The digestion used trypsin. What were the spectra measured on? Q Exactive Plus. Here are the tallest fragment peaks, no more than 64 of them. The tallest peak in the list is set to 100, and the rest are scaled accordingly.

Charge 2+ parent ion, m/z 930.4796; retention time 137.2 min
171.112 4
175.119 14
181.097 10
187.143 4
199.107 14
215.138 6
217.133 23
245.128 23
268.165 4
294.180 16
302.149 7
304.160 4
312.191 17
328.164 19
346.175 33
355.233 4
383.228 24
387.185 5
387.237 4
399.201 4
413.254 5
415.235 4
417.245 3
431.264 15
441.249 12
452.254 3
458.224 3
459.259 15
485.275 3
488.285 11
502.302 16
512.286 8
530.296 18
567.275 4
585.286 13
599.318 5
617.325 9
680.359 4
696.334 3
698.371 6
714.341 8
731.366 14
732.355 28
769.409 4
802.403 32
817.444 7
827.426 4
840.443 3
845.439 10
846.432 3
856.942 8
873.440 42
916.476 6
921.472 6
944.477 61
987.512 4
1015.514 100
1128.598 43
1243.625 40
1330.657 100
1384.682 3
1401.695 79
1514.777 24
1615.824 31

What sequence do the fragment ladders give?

The neutral mass is 1858.945 Da for the 2+ precursor at m/z 930.4796.

y fragments, read from the C-terminus, starting with one water and one proton (19.018):
y1 175.119: +156.101 = R
y2 304.160: +129.041 = E
y3 417.245: +113.085 = L/I
y4 488.285: +71.040 = A
y6 731.366: +243.081 = a gap (could be D + Q, or E + N, or G + W, in either order)
y7 802.403: +71.037 = A
y8 873.440: +71.037 = A
y9 944.477: +71.037 = A
y10 1015.514: +71.037 = A
y11 1128.598: +113.084 = L/I
y13 1330.657: +202.059 = a gap (could be A + M, or C + V, or D + S, in either order)
y14 1401.695: +71.038 = A
y15 1514.777: +113.082 = L/I
y16 1615.824: +101.047 = T
From the last y ion to the intact peptide (MH+): 244.13 = a gap (could be F + P, or L/I + M, in either order)

The b-ion series, read from the N-terminus, with a start of 1.007 (one proton):
b2 245.128: +244.121 = a gap (could be F + P, or L/I + M, in either order)
b3 346.175: +101.047 = T
b4 459.259: +113.084 = L/I
b5 530.296: +71.037 = A
b6 617.325: +87.029 = S
b7 732.355: +115.030 = D
b8 845.439: +113.084 = L/I
b9 916.476: +71.037 = A
b10 987.512: +71.036 = A
b(n) 1243.625: +256.113 = a mass that would fit Q + Q

Given the precursor mass, the b ion at 1243.625 and the y ion at 731.366 break bonds that are 114.03 apart: N
Given the precursor mass, the b ion at 1243.625 and the y ion at 488.285 break bonds that are 129.05 apart: E

That gives <244.121>TLASDLAAAANEALER; these steps do not settle the rest. Each L may be isoleucine.

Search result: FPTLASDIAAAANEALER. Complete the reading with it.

The gap of 244.121 is FP, calculated 244.121.
Its calculated mass is 1858.942 Da, and the precursor gives 1858.945.

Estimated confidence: 99%
Fragment annotation: 171.112 -> internal PT-CO | 175.119 -> y1 | 181.097 -> internal PT-H2O | 187.143 -> internal TL-CO | 199.107 -> internal PT | 215.138 -> internal TL | 217.133 -> a2 | 245.128 -> b2 | 294.180 -> internal PTL-H2O | 304.160 -> y2 | 312.191 -> internal PTL | 328.164 -> b3-H2O | 346.175 -> b3 | 383.228 -> internal PTLA | 387.185 -> internal LASD | 417.245 -> y3 | 431.264 -> a4 | 441.249 -> b4-H2O | 459.259 -> b4 | 488.285 -> y4 | 502.302 -> a5 | 512.286 -> b5-H2O | 530.296 -> b5 | 585.286 -> internal PTLASD | 599.318 -> b6-H2O | 617.325 -> b6 | 714.341 -> b7-H2O | 731.366 -> y6 | 732.355 -> b7 | 802.403 -> y7 | 817.444 -> a8 | 827.426 -> b8-H2O | 845.439 -> b8 | 856.942 -> y17^2+ | 873.440 -> y8 | 916.476 -> b9 | 921.472 -> parent-H2O^2+ | 944.477 -> y9 | 987.512 -> b10 | 1015.514 -> y10 | 1128.598 -> y11 | 1243.625 -> b13 | 1330.657 -> y13 | 1401.695 -> y14 | 1514.777 -> y15 | 1615.824 -> y16